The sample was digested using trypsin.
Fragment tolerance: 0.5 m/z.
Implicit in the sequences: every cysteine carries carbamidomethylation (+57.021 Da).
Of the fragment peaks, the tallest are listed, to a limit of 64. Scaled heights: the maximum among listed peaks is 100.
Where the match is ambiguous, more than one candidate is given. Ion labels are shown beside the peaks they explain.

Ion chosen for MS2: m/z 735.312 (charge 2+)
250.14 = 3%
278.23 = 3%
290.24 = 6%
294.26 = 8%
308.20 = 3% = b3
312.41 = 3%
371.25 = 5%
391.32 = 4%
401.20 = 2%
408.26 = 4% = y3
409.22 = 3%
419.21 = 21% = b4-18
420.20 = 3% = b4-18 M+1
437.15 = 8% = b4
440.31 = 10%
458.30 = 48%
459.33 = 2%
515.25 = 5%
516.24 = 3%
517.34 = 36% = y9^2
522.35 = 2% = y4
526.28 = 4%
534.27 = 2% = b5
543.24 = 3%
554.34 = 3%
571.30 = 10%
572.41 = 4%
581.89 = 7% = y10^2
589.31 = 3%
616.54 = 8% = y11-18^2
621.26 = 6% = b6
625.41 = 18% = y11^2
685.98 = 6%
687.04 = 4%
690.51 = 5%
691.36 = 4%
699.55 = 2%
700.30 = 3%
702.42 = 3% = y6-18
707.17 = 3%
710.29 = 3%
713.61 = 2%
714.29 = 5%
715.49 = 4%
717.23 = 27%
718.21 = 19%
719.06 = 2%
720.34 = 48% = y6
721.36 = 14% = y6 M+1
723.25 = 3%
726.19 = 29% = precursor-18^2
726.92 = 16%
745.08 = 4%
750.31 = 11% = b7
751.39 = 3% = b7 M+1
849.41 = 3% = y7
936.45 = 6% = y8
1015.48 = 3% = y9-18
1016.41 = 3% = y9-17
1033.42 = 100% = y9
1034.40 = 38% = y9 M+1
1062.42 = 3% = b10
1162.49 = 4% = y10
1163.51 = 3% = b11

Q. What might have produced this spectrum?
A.
1) GYSEPSEPTNTCK, near certain

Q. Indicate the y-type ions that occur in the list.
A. y3, y4, y6, y7, y8, y9, y10 and y11.